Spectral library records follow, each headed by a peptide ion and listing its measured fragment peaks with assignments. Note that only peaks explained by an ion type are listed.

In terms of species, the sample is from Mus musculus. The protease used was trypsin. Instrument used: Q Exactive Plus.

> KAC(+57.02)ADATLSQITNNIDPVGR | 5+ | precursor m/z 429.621
158.092 159 y1-NH3
175.120 609 y1
200.140 152 b2
214.634 135 y4^2
232.140 749 y2
329.184 113 int LSQ
331.208 497 y3
347.101 143 int C(+57.02)AD
360.171 389 b3
377.196 368 y7-NH3^2
410.251 117 y4-H2O
543.289 999 y5
546.234 483 b5
617.270 297 b6
639.354 170 y6-NH3
700.311 527 b7-H2O
718.318 397 b7
770.416 153 y7
831.407 152 b8
Estimated confidence: high

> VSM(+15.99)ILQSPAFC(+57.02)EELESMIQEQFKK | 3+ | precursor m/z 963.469
233.131 334 int M(+15.99)I-CO
235.074 423 int SM(+15.99)
242.150 112 int LQ
256.129 134 int SPA
261.125 154 int M(+15.99)I
316.131 361 b3-H2O
316.165 101 int PAF
334.143 999 b3
348.158 509 int SM(+15.99)I
419.230 134 a4
447.226 592 b4
532.319 137 a5
560.312 144 b5
679.376 135 y5
734.278 177 int PAFC(+57.02)EE
790.403 137 y6-NH3
807.432 356 y6
920.527 203 y7
973.454 122 y15^2
1051.547 180 y8
1101.020 142 y18^2
1138.596 678 y9
1267.632 521 y10
1380.709 188 y11
1798.827 356 y14
Estimated confidence: high